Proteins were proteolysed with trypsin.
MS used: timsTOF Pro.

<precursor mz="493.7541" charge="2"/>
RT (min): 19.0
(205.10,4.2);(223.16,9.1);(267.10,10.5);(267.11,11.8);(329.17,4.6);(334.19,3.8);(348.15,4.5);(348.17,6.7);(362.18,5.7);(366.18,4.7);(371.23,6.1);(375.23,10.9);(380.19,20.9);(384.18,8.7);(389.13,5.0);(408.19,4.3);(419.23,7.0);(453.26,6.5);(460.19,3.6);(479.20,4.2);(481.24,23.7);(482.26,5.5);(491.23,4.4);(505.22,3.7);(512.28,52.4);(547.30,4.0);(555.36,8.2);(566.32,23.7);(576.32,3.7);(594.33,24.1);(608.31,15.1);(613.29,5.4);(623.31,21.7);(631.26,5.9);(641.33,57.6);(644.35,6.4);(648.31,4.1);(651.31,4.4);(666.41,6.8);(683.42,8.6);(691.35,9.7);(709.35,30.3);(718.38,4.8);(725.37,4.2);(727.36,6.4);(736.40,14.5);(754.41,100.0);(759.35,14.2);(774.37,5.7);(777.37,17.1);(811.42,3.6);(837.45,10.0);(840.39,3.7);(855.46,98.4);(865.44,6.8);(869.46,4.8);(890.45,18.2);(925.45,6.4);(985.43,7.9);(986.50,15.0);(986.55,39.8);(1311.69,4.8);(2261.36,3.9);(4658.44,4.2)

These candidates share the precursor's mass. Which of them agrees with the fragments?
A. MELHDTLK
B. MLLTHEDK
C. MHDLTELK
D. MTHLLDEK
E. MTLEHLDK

E - MTLEHLDK. b and y ions with a match: 2 for A, 3 for B, 2 for C, 3 for D and 7 for E.

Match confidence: confident, 99%
Assigned peaks:
m/z 205.10: a2
m/z 267.11: int. EH
m/z 362.18: int. LEH-H2O
m/z 366.18: int. HLD
m/z 375.23: y3
m/z 380.19: int. LEH
m/z 419.23: y7-H2O^2
m/z 481.24: int. TLEH
m/z 512.28: y4
m/z 623.31: y5-H2O
m/z 641.33: y5
m/z 725.37: b6
m/z 736.40: y6-H2O
m/z 754.41: y6
m/z 837.45: y7-H2O
m/z 840.39: b7
m/z 855.46: y7
m/z 986.50: precursor